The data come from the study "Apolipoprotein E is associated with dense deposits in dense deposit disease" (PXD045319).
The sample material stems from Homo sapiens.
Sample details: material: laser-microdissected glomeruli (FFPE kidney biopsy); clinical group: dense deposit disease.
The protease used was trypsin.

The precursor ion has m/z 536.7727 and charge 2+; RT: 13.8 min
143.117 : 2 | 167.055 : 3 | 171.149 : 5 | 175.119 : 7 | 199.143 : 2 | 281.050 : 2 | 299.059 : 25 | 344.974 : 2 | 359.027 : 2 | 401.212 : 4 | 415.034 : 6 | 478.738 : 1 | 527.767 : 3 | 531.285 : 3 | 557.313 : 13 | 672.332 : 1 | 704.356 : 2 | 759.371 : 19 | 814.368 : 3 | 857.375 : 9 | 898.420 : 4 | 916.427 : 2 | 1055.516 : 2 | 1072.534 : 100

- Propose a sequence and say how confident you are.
  VVDSDRPER (almost certain)

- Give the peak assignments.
  171.15 = a2 | 175.12 = y1 | 199.14 = b2 | 401.21 = y3 | 527.77 = precursor-18(2+) | 557.31 = y4 | 672.33 = b6 | 759.37 = y6 | 857.38 = y7-17 | 898.42 = b8 | 1072.53 = precursor

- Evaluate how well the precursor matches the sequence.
  That is an error of 0.0 ppm, since the calculated m/z is 536.7727.

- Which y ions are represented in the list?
  y1, y3, y4 and y6.

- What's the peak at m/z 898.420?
  That's b8 at m/z 898.420, in other words the first 8 residues (VVDSDRPE), charge 1+.

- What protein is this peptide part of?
  Cadherin-13 (CDH13, P55290), residues 162 to 170.